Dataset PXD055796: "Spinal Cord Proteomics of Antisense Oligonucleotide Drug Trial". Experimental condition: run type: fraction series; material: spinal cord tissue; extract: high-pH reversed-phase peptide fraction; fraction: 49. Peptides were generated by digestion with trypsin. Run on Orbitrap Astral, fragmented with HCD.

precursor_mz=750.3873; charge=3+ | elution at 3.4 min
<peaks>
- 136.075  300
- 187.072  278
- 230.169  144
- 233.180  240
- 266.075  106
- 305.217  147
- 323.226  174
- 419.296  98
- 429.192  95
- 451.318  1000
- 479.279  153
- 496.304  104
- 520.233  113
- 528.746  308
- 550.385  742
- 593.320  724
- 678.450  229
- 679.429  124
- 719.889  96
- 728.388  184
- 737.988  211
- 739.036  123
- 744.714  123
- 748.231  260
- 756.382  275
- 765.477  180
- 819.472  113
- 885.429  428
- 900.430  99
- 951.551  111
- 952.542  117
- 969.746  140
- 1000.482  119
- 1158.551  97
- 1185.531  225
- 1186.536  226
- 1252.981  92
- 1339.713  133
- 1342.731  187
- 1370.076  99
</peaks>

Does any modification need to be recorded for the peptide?
Modified: yes (a TMTpro tag on the N-terminus and a TMTpro tag on K15).

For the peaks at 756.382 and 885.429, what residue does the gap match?
gap=129.047; residue=glutamate (E); residue mass=129.043

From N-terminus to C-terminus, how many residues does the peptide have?
Residue count: 15.

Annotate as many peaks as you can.
  136.075 imm(Y)
  187.072 int GE
  451.318 y1
  479.279 b2
  550.385 y2
  593.320 b3
  678.450 y3
  728.388 a4
  744.714 parent-NH3^3+
  756.382 b4
  765.477 y4
  885.429 b5
  951.551 y6
  1185.531 b8
  1186.536 b8 iso1

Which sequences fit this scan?
1. [TMTpro]-SSNYENGEIGESQVK[TMTpro] - firm, 99%